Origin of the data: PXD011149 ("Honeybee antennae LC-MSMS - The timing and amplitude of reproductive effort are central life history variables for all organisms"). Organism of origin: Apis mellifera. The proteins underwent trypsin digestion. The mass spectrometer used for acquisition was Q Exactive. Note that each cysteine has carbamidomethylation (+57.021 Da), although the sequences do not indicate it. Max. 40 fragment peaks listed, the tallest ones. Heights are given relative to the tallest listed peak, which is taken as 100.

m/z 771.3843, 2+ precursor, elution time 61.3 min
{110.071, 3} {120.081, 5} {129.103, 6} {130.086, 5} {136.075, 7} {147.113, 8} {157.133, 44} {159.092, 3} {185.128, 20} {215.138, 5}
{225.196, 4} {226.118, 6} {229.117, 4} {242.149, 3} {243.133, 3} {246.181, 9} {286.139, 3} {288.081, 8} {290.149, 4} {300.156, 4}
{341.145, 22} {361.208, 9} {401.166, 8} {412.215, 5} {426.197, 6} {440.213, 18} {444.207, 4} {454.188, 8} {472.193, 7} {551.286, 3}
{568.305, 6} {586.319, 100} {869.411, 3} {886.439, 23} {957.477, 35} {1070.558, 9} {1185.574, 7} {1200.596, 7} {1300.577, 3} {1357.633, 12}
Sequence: ALGDDLANWPQDVK [0.99]
PTMs: none
Molecular formula: C68H104N18O23
Precursor error: +1.2 ppm
From protein: Uncharacterized protein LOC408421 (408421, A0A7M7RBU2)
Protein positions: 203-216
Neutral mass: 1540.754 Da
Peaks accounted for: 147.11 is y1; 246.18 is y2; 361.21 is y3; 586.32 is y5; 886.44 is y7; 957.48 is y8; 1070.56 is y9; 1185.57 is y10; 1357.63 is y12; 185.13 is b2; 242.15 is b3; 129.10 is y1-H2O; 130.09 is y1-NH3; 568.31 is y5-H2O; 869.41 is y7-NH3; 454.19 is b5-H2O; 157.13 is a2; 226.12 is internal PQ; 229.12 is internal DL; 286.14 is internal LGD; 288.08 is internal GDD; 300.16 is internal DLA; 341.15 is internal PQD; 401.17 is internal LGDD; 440.21 is internal PQDV; 159.09 is Imm-W